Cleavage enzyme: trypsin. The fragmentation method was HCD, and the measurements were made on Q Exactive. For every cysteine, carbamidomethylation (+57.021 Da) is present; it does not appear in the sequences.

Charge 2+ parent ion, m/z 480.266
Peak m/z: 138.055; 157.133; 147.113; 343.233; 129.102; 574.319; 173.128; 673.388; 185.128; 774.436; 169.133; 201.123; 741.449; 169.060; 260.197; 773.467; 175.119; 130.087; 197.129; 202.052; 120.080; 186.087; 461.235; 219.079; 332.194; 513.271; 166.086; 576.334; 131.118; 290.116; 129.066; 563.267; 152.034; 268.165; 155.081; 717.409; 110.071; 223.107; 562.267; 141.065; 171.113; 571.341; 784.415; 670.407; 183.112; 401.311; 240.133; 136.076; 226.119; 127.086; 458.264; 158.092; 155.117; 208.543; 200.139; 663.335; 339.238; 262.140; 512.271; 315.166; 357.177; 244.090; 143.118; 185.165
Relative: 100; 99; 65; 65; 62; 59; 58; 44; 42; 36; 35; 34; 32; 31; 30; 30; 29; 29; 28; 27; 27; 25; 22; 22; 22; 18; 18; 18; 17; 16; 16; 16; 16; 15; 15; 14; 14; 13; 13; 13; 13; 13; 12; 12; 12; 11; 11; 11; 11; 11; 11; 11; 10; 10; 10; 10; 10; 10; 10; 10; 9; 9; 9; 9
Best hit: AM[Oxidation]AVLDPVK - moderate, 80%; alternatively AM[Oxidation]AVIDPVK - very weak, 20%
Leucine and isoleucine cannot be told apart here.
Precursor neutral mass: 958.517 Da
Peak assignments under the best match:
y1-H2O 129.102
y1-NH3 130.087
y1 147.113
b2-CH4SO 155.081
b2 219.079
b3-CH4SO 226.119
b3 290.116
y3 343.233
y4 458.264
y5 571.341
y6 670.407
y7 741.449